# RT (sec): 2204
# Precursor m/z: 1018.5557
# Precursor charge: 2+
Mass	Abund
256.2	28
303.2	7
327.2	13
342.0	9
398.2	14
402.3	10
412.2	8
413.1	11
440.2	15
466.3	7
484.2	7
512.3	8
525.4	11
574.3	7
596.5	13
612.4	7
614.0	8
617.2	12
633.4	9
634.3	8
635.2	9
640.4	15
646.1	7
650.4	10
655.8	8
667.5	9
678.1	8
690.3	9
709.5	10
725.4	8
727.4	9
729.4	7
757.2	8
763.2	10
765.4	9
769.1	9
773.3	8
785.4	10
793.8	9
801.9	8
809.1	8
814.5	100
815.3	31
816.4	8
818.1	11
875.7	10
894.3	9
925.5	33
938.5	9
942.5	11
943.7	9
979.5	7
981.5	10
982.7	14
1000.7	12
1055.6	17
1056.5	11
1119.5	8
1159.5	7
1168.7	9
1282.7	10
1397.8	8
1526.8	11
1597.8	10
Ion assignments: 814.5 is y8; 925.5 is y9-NH3; 815.3 is y8 isotope; 256.2 is b3; 1055.6 is y10; 440.2 is b5; 640.4 is b7; 327.2 is b4; 1056.5 is y10 isotope; 942.5 is y9; 981.5 is b10; 1282.7 is y12; 402.3 is y4; 1168.7 is y11; 412.2 is a5; 612.4 is a7; 303.2 is y3
Proposed peptide: AIAALAENNLLQPGEEVGVK (confidence 0.99)
Monoisotopic mass: 2035.0950 Da
Matched intensity: 44%
Cleavages seen: 11 of 19
Precursor neutral mass: 2035.097 Da
Order not fixed by the main ion series: A1-A3, A6-E7, P13-E16, G18-K20

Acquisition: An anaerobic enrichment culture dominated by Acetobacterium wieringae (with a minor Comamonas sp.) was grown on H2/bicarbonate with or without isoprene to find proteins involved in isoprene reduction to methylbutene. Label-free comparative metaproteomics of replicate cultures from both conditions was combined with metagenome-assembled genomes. Experimental condition: organism: enrichment culture (Acetobacterium wieringae and Comamonas sp.); material: cells; medium: H2/bicarbonate minimal medium; treatment: isoprene; time: 10 days. The proteins had been digested by trypsin. Fragmentation was carried out by HCD, with Orbitrap Fusion Lumos as the instrument. MS2 resolution: low (0.5 m/z tolerance).